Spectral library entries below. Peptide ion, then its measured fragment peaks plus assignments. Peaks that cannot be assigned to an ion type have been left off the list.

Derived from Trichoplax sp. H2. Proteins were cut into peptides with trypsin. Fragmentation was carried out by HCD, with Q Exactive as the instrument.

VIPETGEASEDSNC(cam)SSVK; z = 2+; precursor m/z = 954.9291
peak_mz: 147.113 intensity: 4.8 ann: y1; peak_mz: 159.076 intensity: 3.0 ann: internal TG
peak_mz: 185.165 intensity: 27.1 ann: a2; peak_mz: 199.107 intensity: 18.9 ann: internal PE-CO
peak_mz: 213.161 intensity: 4.4 ann: b2; peak_mz: 227.102 intensity: 33.9 ann: internal PE
peak_mz: 328.149 intensity: 16.9 ann: internal PET; peak_mz: 514.215 intensity: 15.5 ann: internal PETGE
peak_mz: 726.803 intensity: 4.7 ann: y14-H2O++; peak_mz: 781.354 intensity: 7.4 ann: y7
peak_mz: 839.844 intensity: 14.8 ann: y16-H2O++; peak_mz: 840.346 intensity: 23.0 ann: y16-NH3++
peak_mz: 848.851 intensity: 100.0 ann: y16++; peak_mz: 896.373 intensity: 16.1 ann: y8
peak_mz: 1112.459 intensity: 30.2 ann: y10; peak_mz: 1183.491 intensity: 23.4 ann: y11
peak_mz: 1312.533 intensity: 5.8 ann: y12; peak_mz: 1369.553 intensity: 14.4 ann: y13
peak_mz: 1470.607 intensity: 19.0 ann: y14; peak_mz: 1471.586 intensity: 13.4 ann: b14-H2O
Match probability: 99%